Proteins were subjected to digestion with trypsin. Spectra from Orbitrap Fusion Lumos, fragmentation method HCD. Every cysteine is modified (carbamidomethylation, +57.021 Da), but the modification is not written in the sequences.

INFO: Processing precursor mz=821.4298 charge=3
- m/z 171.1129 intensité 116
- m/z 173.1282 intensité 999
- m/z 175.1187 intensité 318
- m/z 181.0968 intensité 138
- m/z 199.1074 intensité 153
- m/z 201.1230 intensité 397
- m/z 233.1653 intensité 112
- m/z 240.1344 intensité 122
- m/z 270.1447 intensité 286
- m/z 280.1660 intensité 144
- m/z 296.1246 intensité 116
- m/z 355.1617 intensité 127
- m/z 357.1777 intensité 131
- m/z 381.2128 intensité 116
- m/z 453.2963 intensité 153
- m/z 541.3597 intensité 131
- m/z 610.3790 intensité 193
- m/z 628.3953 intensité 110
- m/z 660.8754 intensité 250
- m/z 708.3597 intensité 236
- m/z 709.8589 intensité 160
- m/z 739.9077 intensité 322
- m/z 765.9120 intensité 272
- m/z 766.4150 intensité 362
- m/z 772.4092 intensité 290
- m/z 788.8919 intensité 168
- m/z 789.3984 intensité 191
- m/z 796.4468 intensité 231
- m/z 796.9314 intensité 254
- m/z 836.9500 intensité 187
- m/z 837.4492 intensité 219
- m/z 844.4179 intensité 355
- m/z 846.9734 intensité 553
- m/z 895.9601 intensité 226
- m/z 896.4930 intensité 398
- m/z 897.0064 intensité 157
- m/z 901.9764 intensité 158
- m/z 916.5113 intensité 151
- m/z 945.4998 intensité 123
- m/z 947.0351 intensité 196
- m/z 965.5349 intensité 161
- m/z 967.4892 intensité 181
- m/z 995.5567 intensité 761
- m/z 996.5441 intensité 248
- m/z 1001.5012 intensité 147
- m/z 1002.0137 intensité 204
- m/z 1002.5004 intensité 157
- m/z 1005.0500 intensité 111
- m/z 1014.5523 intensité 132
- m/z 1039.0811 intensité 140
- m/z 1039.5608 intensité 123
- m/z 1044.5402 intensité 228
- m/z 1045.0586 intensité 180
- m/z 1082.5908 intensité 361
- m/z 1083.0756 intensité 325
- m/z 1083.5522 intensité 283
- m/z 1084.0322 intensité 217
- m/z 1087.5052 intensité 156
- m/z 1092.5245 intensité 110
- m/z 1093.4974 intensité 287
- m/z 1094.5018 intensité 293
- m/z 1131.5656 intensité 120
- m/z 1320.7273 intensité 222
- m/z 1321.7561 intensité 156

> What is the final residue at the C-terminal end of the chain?
R = arginine.

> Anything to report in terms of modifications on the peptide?
Yes, it carries phosphorylation on S19.

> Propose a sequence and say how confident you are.
SLSSPTVTLSAPLEGAKDS(+79.97)PIRR [0.99]

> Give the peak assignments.
173.1282 (a2) | 995.5567 (y19-H3PO4^2) | 846.9734 (y16-H3PO4^2) | 896.4930 (y17-H3PO4^2) | 201.1230 (b2) | 1082.5908 (y21-H3PO4^2) | 739.9077 (y14-H3PO4^2) | 175.1187 (y1) | 270.1447 (b3-H2O) | 660.8754 (y12-H3PO4^2) | 708.3597 (y5) | 796.4468 (y15-H3PO4^2) | 1044.5402 (b11) | 895.9601 (y16^2) | 1320.7273 (y12-H3PO4) | 947.0351 (y18-H3PO4^2) | 610.3790 (y5-H3PO4) | 789.3984 (y14^2 isotope) | 788.8919 (y14^2) | 709.8589 (y12^2) | 199.1074 (int PT) | 1039.0811 (y20-H3PO4^2) | 181.0968 (int PT-H2O) | 541.3597 (y4) | 357.1777 (b4-H2O) | 945.4998 (y17^2) | 1131.5656 (y21^2) | 171.1129 (int PT-CO)